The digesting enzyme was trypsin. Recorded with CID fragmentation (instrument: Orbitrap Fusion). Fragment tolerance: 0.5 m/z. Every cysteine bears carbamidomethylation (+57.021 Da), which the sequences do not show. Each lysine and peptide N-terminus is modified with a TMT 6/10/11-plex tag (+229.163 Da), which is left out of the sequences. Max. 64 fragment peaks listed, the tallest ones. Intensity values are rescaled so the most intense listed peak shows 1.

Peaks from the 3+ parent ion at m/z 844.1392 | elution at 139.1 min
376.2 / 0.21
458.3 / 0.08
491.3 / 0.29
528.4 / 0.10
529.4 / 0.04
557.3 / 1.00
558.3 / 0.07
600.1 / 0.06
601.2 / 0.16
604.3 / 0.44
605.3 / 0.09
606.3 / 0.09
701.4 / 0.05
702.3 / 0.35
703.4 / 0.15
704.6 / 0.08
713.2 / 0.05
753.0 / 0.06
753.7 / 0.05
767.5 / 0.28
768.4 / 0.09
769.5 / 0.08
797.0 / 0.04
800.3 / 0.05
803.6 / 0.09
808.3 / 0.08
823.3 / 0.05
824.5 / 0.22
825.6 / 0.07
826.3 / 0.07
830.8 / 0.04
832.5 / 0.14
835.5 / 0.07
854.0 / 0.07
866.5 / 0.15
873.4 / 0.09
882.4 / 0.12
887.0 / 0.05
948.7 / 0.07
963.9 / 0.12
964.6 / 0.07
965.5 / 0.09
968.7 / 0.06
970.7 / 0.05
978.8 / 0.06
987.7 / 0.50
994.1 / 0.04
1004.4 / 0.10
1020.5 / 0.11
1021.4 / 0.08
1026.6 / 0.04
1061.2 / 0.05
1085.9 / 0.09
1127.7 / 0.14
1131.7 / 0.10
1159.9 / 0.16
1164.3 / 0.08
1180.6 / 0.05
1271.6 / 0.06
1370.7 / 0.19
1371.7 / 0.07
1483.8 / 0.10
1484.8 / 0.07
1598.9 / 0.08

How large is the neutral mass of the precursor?
Neutral mass: 2529.396 Da; formula: (m/z − 1.00728) × 3.

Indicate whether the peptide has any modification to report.
No.

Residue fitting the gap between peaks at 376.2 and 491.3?
Peak-to-peak difference 115.1; matches aspartate (D), residue mass 115.0.

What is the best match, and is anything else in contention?
EVVPIGPPISNATCYVLDK (confident)

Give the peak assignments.
557.3  b3
987.7  y16^2
604.3  y3
702.3  b12^2
491.3  y2
767.5  b5
824.5  b6
376.2  y1
866.5  y5
1127.7  y7
882.4  y14^2
963.9  b16^2
1020.5  b17^2
1131.7  b9
873.4  y14-H2O^2
768.4  b5+i
605.3  y3+i
458.3  b2
825.6  b6+i
854.0  y13^2
558.3  b3+i
753.0  b13^2
1180.6  y8-H2O
1026.6  y6

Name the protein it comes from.
Linear gramicidin synthase subunit C (PAPYR_2616, A0ABQ8UQN4), residues 9497 to 9515.

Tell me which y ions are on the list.
y1, y2, y3, y5, y6, y7, y13, y14 and y16.

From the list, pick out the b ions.
b2, b3, b5, b6, b9, b12, b13, b16 and b17.